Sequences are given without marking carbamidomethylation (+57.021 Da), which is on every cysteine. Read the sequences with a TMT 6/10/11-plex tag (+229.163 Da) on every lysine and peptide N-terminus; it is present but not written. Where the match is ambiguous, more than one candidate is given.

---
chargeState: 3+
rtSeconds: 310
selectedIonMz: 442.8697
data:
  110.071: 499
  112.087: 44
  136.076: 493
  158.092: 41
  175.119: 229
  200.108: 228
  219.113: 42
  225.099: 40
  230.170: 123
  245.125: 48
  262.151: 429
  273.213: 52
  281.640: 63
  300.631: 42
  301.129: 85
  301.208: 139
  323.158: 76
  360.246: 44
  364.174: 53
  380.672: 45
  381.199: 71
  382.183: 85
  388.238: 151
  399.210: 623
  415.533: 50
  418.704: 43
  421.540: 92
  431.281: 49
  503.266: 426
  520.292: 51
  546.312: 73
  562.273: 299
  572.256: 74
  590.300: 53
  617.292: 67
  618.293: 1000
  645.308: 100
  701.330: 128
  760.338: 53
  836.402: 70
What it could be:
#1 ASN(+0.98)DM(+15.99)YHSR	firm, 99%
Matched intensity: 88%
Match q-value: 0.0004
Organism: Homo sapiens
Observed mass: 1325.587 Da
Order not fixed by the main ion series: none
Assigned peaks: immonium H = 110.07, immonium R-NH3 = 112.09, immonium Y = 136.08, y1-NH3 = 158.09, y1 = 175.12, y3^2+ = 200.11, HS internal = 225.10, tag ion = 230.17, y2-NH3 = 245.13, y2 = 262.15, a1 = 273.21, y4^2+ = 281.64, YH internal = 301.13, b1 = 301.21, a2 = 360.25, y3-H2O = 381.20, y3-NH3 = 382.18, b2 = 388.24, y3 = 399.21, precursor-CH4SO^3+ = 421.54, b3 = 503.27, y4 = 562.27, a4 = 590.30, b4 = 618.29, y5-CH4SO = 645.31, b5-CH4SO = 701.33, y6-CH4SO = 760.34

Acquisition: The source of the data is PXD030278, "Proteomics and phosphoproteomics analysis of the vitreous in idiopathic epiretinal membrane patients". The biological source of the sample is Homo sapiens. Sample details: material: vitreous humor. The peptides result from digestion with trypsin. Acquisition: HCD on Orbitrap Exploris 480.